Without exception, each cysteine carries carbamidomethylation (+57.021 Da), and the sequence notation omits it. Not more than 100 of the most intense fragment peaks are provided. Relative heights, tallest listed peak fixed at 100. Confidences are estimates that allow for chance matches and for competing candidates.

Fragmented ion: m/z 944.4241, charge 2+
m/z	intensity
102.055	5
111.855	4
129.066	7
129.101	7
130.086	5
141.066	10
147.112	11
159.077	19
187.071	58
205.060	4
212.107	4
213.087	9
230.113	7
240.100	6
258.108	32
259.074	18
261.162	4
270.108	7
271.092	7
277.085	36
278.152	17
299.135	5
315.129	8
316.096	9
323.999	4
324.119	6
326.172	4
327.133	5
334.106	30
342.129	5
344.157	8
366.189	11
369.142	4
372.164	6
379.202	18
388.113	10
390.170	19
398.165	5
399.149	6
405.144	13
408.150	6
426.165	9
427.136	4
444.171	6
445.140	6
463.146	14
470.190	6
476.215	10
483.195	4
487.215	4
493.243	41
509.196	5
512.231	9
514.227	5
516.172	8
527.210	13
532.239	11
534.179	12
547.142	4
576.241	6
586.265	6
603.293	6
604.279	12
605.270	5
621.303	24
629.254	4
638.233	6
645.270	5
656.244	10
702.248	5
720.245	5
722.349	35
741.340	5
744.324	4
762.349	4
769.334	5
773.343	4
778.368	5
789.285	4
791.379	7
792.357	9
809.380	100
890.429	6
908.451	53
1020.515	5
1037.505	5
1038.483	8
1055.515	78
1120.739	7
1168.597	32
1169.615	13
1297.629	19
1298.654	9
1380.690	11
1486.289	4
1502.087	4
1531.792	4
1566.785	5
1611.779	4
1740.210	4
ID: GEAGEM(ox)ELFVSTQNTMK, probability 99%
Chemical formula: C78H126N20O30S2; Precursor mass error: -2.8 ppm; Share of listed intensity explained: 70%; Source protein: Xanthine dehydrogenase/oxidase (XDH, P47989); Residues whose order the peaks leave open: G1-E2
What each peak is: 147.112: y1+ | 278.152: y2+ | 379.202: y3+ | 493.243: y4+ | 621.303: y5+ | 722.349: y6+ | 809.380: y7+ | 908.451: y8+ | 1055.515: y9+ | 1168.597: y10+ | 1297.629: y11+ | 187.071: b2+ | 258.108: b3+ | 315.129: b4+ | 444.171: b5+ | 720.245: b7+ | 129.101: y1-H2O+ | 130.086: y1-NH3+ | 476.215: y4-NH3+ | 603.293: y5-H2O+ | 604.279: y5-NH3+ | 792.357: y7-NH3+ | 890.429: y8-H2O+ | 1037.505: y9-H2O+ | 1038.483: y9-NH3+ | 240.100: b3-H2O+ | 426.165: b5-H2O+ | 527.210: b6-CH4SO+ | 769.334: b8-CH4SO+ | 159.077: a2+ | 230.113: a3+ | 129.066: internal AG | 259.074: internal EM(ox)-H2O | 277.085: internal EM(ox) | 316.096: internal GEM(ox)-H2O | 334.106: internal GEM(ox) | 344.157: internal TQN | 390.170: internal M(ox)EL | 405.144: internal AGEM(ox) | 463.146: internal GEM(ox)E | 102.055: immonium E

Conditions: Material from Homo sapiens was analysed. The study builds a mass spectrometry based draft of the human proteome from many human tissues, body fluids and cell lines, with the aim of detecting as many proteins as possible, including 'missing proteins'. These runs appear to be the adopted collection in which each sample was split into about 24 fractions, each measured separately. Digestion of the proteins employed trypsin. Fragmentation | HCD.